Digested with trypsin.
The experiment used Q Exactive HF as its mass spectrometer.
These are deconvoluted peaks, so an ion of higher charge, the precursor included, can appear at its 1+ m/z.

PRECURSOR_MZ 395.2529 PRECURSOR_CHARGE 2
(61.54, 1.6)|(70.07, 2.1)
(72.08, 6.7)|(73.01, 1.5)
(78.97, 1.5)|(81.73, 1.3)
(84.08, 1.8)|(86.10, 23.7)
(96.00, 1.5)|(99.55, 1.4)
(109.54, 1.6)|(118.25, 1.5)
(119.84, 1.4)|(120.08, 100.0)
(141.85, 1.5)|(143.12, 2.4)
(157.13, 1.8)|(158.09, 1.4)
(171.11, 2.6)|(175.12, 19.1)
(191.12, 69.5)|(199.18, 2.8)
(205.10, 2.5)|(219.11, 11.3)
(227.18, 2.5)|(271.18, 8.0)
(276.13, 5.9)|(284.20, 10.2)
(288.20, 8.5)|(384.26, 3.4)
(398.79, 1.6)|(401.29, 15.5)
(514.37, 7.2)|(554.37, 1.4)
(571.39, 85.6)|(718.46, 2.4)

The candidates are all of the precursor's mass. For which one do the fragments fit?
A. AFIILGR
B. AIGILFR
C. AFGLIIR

C, peptide AFGLIIR.

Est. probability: 99%
Assigned peaks: 120.08: immonium F; 571.39: y(5); 191.12: a(2); 86.10: immonium L/I; 175.12: y(1); 401.29: y(3); 219.11: b(2); 284.20: internal GLI; 288.20: y(2); 271.18: y(2)-NH3; 514.37: y(4); 276.13: b(3); 384.26: y(3)-NH3; 199.18: internal LI-CO; 171.11: internal GL; 227.18: internal LI; 205.10: internal FG; 718.46: y(6); 143.12: internal GL-CO; 158.09: y(1)-NH3; 554.37: y(5)-NH3